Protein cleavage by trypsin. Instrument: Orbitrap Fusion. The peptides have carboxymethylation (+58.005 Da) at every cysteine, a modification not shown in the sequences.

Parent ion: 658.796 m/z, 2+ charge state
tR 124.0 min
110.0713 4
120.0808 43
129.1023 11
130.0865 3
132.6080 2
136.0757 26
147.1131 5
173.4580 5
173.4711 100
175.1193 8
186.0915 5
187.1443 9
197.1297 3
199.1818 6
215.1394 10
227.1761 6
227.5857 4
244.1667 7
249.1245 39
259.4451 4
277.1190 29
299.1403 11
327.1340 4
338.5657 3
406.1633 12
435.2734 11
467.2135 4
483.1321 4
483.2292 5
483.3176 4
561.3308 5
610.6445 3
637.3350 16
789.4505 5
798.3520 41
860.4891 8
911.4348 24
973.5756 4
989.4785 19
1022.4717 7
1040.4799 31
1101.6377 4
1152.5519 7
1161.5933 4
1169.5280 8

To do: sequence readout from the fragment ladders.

Precursor m/z 658.796 at 2+ works out to 1315.577 Da neutral mass.

y series from the C-terminal end, starting value H2O + H+ (19.018):
y1 175.1193: +156.1015 = R
y3 435.2734: +260.1541 = a gap (could be F + L/I, in either order)
y5 637.3350: +202.0616 = a gap (could be A + M, or D + S, in either order)
y6 798.3520: +161.0170 = C(+58.01)
y7 911.4348: +113.0828 = L/I
y8 1040.4799: +129.0451 = E
y9 1169.5280: +129.0481 = E
Final y -> MH+: 147.06 = F

b ladder as read from the N-terminus, with a proton (1.007) as the base:
b2 277.1190: +276.1117 = a gap (could be E + F, in either order)
b3 406.1633: +129.0443 = E

Putting the steps together: FEELC<gap 202.0616><gap 260.1541>R. This is not a full sequence. Leu and Ile weigh the same, so both are written L.

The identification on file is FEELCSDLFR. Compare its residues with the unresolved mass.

The gap of 202.0616 is SD, calculated 202.059.
The gap of 260.1541 is LF, calculated 260.152.
The peptide's calculated mass is 1315.575 Da.

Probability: 0.99
Explained peaks: 120.0808 (imm F) | 175.1193 (y1) | 249.1245 (a2) | 277.1190 (b2) | 406.1633 (b3) | 435.2734 (y3) | 637.3350 (y5) | 798.3520 (y6) | 911.4348 (y7) | 1022.4717 (y8-H2O) | 1040.4799 (y8) | 1169.5280 (y9)